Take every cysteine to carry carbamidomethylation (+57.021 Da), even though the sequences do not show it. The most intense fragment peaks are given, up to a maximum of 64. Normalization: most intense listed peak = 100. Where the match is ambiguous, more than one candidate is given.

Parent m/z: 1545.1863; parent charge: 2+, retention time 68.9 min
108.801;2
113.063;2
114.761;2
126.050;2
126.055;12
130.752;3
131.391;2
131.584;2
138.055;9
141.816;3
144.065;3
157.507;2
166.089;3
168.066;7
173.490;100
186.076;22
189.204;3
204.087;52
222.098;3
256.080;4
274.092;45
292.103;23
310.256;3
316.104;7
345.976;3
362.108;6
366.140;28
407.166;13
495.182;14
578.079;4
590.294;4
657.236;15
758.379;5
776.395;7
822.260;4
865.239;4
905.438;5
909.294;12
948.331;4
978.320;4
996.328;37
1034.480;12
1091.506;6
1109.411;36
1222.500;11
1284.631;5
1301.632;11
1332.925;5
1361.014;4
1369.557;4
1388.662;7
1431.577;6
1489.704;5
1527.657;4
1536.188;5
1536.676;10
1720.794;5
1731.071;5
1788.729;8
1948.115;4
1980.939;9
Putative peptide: GTLGGFGSVEEGPLSTGSSFILSSDDDDDDI (prob. 0.90)
PTMs: none
Calculated monoisotopic mass: 3088.3520 Da
Precursor mass error: +1.9 ppm
Matched intensity: 32%
Bonds covered: 14 of 30
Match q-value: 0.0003
Taxon: Homo sapiens
Measured neutral mass: 3088.358 Da
Residues the ladder does not order: G1-G7, S8-V9, P13-L14, G17-S19, D25-I31
Peak labels: b7 (590.29), b9-H2O (758.38), b9 (776.40), y7 (822.26), b10 (905.44), y8 (909.29), y9-H2O (978.32), y9 (996.33), b11 (1034.48), b12 (1091.51), y10 (1109.41), y11 (1222.50), b14 (1301.63), y12 (1369.56), b15 (1388.66), b16 (1489.70), precursor-H2O 2+ (1536.19), precursor-NH3 2+ (1536.68), b19 (1720.79), y17 (1788.73), b21 (1980.94)

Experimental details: Sampled organism(s): Homo sapiens. The enzyme used for digestion was trypsin. Spectra were recorded on Orbitrap Fusion using HCD fragmentation.